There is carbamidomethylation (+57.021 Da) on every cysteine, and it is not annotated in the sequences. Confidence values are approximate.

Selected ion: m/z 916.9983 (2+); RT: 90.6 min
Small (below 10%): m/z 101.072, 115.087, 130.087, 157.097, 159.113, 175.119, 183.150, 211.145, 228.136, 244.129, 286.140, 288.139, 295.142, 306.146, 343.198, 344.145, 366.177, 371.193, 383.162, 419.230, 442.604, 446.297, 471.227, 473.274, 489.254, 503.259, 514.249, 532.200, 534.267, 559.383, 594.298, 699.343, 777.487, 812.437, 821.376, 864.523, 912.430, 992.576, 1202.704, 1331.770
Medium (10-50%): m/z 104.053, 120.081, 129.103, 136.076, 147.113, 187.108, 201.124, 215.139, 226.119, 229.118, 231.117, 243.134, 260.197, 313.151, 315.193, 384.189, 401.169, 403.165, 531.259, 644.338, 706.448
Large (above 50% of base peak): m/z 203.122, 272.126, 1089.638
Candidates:
1. MVGDVELPQSAFLSVLK: very high
Chemical formula: C83H137N19O25S
Calculated monoisotopic mass: 1831.9754 Da
Mass error: +3.6 ppm
Matched intensity: 81%
Bonds covered: 14 of 16
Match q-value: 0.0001
Protein: Elongation factor 4 (HMPREF9195_01145, A0AA87NQX4)
Location: 67-83
Measured neutral mass: 1831.982 Da
Peak annotations: 101.072 [imm(Q)] | 104.053 [imm(M)] | 120.081 [imm(F)] | 129.103 [y1-H2O] | 130.087 [y1-NH3] | 147.113 [y1] | 157.097 [internal VG] | 159.113 [internal SV-CO] | 183.150 [internal LP-CO] | 187.108 [internal SV] | 201.124 [internal LS] | 203.122 [a2] | 211.145 [internal LP] | 215.139 [internal EL-CO] | 226.119 [internal PQ] | 229.118 [internal VE] | 231.117 [b2] | 243.134 [internal EL] | 260.197 [y2] | 272.126 [internal VGD] | 288.139 [b3] | 295.142 [internal PQS-H2O] | 306.146 [internal SAF] | 313.151 [internal PQS] | 344.145 [internal DVE] | 371.193 [internal VGDV] | 384.189 [internal PQSA] | 401.169 [internal GDVE] | 403.165 [b4] | 419.230 [internal SAFL] | 446.297 [y4] | 531.259 [internal PQSAF] | 559.383 [y5] | 644.338 [internal PQSAFL] | 706.448 [y6] | 777.487 [y7] | 864.523 [y8] | 992.576 [y9] | 1089.638 [y10] | 1202.704 [y11] | 1331.770 [y12]

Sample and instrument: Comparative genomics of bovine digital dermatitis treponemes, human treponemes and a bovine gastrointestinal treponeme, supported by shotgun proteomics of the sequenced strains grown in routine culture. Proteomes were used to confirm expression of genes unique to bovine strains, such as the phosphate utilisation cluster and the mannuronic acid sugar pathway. The sample: organism: Treponema sp. T19; material: cell pellet. Protein digestion was performed with trypsin. Measured on Q Exactive.